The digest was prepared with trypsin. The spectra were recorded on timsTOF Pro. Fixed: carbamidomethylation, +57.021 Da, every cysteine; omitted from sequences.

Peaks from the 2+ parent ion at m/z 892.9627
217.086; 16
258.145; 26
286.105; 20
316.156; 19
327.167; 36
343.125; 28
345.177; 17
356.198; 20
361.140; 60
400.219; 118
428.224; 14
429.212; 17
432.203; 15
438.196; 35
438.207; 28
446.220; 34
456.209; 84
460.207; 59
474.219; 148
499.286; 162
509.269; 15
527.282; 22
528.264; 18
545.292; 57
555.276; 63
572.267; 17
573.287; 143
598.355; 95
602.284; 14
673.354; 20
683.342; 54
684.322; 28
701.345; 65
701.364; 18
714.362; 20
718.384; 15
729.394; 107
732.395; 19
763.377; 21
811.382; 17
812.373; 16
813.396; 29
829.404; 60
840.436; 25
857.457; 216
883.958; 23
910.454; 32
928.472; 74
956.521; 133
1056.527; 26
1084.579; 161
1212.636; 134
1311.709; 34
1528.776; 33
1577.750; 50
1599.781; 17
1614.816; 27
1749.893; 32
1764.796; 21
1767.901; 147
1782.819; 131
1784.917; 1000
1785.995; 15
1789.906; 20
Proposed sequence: LGSSEVQQVQMVVD(-h2o)GVK, 0.85
Modified residues: dehydration on D14; Calculated mass: 1783.9138 Da; Bond coverage: 12 of 16; Measured neutral mass: 1783.911 Da; Order taken from the database: L1-G2, D14-K17
Peak labels:
m/z 400.219: y4
m/z 499.286: y5
m/z 598.355: y6
m/z 729.394: y7
m/z 857.457: y8
m/z 956.521: y9
m/z 1084.579: y10
m/z 1212.636: y11
m/z 1311.709: y12
m/z 1614.816: y15
m/z 258.145: b3
m/z 345.177: b4
m/z 474.219: b5
m/z 573.287: b6
m/z 701.345: b7
m/z 829.404: b8
m/z 928.472: b9
m/z 1056.527: b10
m/z 327.167: b4-H2O
m/z 456.209: b5-H2O
m/z 555.276: b6-H2O
m/z 683.342: b7-H2O
m/z 684.322: b7-NH3
m/z 812.373: b8-NH3
m/z 910.454: b9-H2O
m/z 545.292: a6
m/z 673.354: a7
m/z 883.958: p-H2O^2
m/z 1784.917: p